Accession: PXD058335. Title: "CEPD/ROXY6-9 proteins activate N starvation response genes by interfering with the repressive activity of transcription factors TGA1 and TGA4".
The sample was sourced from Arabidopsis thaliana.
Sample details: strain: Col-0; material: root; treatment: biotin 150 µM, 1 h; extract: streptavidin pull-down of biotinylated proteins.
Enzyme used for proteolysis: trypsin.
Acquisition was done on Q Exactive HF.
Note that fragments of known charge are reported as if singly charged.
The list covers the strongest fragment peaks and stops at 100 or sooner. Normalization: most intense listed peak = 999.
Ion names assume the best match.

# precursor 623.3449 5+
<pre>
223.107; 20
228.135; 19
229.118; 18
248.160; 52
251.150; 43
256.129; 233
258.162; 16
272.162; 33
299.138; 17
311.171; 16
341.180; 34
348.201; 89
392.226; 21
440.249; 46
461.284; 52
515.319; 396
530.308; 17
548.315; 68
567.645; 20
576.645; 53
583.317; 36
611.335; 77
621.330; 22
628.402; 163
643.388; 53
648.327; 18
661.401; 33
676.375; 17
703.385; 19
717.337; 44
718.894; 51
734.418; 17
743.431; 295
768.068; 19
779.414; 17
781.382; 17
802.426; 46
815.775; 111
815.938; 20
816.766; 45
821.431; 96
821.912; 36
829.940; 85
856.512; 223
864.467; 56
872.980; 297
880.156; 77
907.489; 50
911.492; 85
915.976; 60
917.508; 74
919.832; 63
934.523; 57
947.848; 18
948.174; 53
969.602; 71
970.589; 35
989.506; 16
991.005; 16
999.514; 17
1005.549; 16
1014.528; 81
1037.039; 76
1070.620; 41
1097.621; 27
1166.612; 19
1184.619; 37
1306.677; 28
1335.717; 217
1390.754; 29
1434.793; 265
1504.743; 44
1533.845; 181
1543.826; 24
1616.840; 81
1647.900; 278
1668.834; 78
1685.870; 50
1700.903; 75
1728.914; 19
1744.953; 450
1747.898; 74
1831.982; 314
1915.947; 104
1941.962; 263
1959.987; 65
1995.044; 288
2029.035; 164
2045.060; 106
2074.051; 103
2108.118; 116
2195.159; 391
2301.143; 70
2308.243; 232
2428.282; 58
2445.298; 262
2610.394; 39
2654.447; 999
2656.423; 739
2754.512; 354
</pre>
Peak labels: -
Possible sequences: unassigned